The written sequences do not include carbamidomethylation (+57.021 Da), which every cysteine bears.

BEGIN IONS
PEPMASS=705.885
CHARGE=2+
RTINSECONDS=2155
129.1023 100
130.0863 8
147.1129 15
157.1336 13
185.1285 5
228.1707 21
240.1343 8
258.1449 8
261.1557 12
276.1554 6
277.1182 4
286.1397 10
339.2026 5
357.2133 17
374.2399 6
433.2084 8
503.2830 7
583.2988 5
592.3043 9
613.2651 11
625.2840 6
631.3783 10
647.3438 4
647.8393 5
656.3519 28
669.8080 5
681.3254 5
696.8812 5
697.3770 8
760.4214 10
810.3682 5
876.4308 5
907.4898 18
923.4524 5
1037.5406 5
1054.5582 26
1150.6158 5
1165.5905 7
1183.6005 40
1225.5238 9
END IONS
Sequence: VKEFFEKELNK 0.99
Calculated monoisotopic mass: 1409.7555 Da | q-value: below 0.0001 | Organism: Sulfurospirillum multivorans | Precursor neutral mass: 1409.755 Da | Order taken from the database: none
Peak assignments:
m/z 129.1023: y1-18
m/z 130.0863: y1-17
m/z 147.1129: y1
m/z 228.1707: b2
m/z 240.1343: internal KE-18
m/z 258.1449: internal KE
m/z 261.1557: y2
m/z 277.1182: internal EF
m/z 339.2026: b3-18
m/z 357.2133: b3
m/z 374.2399: y3
m/z 503.2830: y4
m/z 583.2988: y9-18^2
m/z 592.3043: y9^2
m/z 631.3783: y5
m/z 647.3438: y10-18^2
m/z 647.8393: y10-17^2
m/z 656.3519: y10^2
m/z 696.8812: parent-18^2
m/z 697.3770: parent-17^2
m/z 760.4214: y6
m/z 907.4898: y7
m/z 1037.5406: b8
m/z 1054.5582: y8
m/z 1150.6158: b9
m/z 1165.5905: y9-18
m/z 1183.6005: y9

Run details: Species in the dataset: Sulfurospirillum multivorans and Sulfurospirillum cavolei NBRC 109482. Sample conditions: material: cells; extract: crude extract, short SDS gel cleanup. Protease for the digest: trypsin. Note that the data were acquired on Orbitrap Fusion with HCD fragmentation.